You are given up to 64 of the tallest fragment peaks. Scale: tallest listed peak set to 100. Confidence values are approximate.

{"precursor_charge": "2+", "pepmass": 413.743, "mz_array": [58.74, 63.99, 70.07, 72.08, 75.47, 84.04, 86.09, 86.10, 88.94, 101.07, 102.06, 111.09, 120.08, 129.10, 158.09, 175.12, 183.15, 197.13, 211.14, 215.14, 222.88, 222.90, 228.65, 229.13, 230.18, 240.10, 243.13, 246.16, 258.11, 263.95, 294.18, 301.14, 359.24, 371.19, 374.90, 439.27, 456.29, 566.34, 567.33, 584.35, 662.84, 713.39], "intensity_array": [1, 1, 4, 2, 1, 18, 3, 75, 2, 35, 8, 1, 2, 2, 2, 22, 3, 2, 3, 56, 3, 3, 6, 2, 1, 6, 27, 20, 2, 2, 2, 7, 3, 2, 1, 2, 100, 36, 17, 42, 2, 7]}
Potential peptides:
* LEQPIAR (prob. 99%)
Chemical formula: C36H63N11O11
Calculated mass: 825.4709 Da
Cleavages seen: 6 of 6
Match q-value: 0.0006
Residues the ladder does not order: none
Identified fragments: {"y4": 456.29, "imm L/I": 86.10, "a2": 215.14, "y5": 584.35, "imm Q": 101.07, "b2": 243.13, "y1": 175.12, "y2": 246.16, "imm E-H2O": 84.04, "y5-NH3": 567.33, "imm E": 102.06, "y6": 713.39, "EQ-H2O internal": 240.10, "y4^2": 228.65, "imm P": 70.07, "PI internal": 211.14, "y3": 359.24, "PI-CO internal": 183.15, "b3": 371.19, "EQ internal": 258.11, "y4-NH3": 439.27, "y1-NH3": 158.09, "y2-NH3": 229.13}

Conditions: Species of origin: Verticillium dahliae JR2. Recorded for this sample: strain: JR2; material: mycelium; medium: simulated xylem medium; time: 2 days; extract: GFP pull-down eluate. Proteins were digested with trypsin. Acquisition was done on Q Exactive HF. Peaks come from MaxQuant's processed lists, in which most multiply charged fragments are given as 1+.